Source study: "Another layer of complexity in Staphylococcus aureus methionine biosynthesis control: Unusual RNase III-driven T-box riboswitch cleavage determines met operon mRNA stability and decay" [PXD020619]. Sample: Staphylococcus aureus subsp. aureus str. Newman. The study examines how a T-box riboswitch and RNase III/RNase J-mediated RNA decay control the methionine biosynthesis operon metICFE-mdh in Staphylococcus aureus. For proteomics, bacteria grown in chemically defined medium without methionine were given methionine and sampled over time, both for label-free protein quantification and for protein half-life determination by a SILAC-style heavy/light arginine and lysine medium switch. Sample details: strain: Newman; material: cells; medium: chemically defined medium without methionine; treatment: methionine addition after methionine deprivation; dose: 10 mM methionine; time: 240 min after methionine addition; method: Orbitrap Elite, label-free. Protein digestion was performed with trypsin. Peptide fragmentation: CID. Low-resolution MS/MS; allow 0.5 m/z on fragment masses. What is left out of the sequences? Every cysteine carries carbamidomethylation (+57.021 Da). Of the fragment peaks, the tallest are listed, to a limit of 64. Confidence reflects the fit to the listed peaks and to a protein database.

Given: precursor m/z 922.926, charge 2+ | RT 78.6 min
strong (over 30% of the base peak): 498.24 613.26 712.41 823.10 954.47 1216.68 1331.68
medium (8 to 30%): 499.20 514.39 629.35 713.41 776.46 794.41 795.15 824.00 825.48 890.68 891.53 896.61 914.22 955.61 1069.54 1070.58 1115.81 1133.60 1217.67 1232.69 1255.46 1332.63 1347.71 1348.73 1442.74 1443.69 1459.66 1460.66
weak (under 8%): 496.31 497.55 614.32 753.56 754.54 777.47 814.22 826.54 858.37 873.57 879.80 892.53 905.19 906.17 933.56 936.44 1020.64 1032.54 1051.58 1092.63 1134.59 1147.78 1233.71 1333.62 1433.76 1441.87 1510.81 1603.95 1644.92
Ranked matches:
#1 SIGKQDFDEIVDYCR	99%
Monoisotopic mass: 1843.8411 Da
Backbone bonds with an ion: 12 of 14
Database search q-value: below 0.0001
Protein: Haloacid dehalogenase-like hydrolase (NWMN_1243, A0A0H3K7X2)
Residues: 88-102
Taxon: Staphylococcus aureus
Identified fragments: 498.24 -> y3 +YCR; 613.26 -> y4 +D; 712.41 -> y5 +V; 825.48 -> y6 +I; 954.47 -> y7 +E; 1069.54 -> y8 +D; 1216.68 -> y9 +F; 1331.68 -> y10 +D; 1459.66 -> y11 +Q; 794.41 -> y12++ +K; 1644.92 -> y13 +G; 823.10 -> y13++; 514.39 -> b5; 629.35 -> b6 +D; 776.46 -> b7 +F; 891.53 -> b8 +D; 1020.64 -> b9 +E; 1133.60 -> b10 +I; 1232.69 -> b11 +V; 1347.71 -> b12 +D; 1510.81 -> b13 +Y; 936.44 -> y7-H2O; 1051.58 -> y8-H2O; 1442.74 -> y11-NH3; 496.31 -> b5-H2O; 873.57 -> b8-H2O; 914.22 -> p-H2O++; 499.20 -> y3 13C; 614.32 -> y4 13C; 713.41 -> y5 13C; 777.47 -> b7 13C; 826.54 -> y6 13C; 892.53 -> b8 13C; 955.61 -> y7 13C; 1070.58 -> y8 13C; 1134.59 -> b10 13C; 1217.67 -> y9 13C; 1233.71 -> b11 13C; 1332.63 -> y10 13C; 1348.73 -> b12 13C; 1443.69 -> y11-NH3 13C; 1460.66 -> y11 13C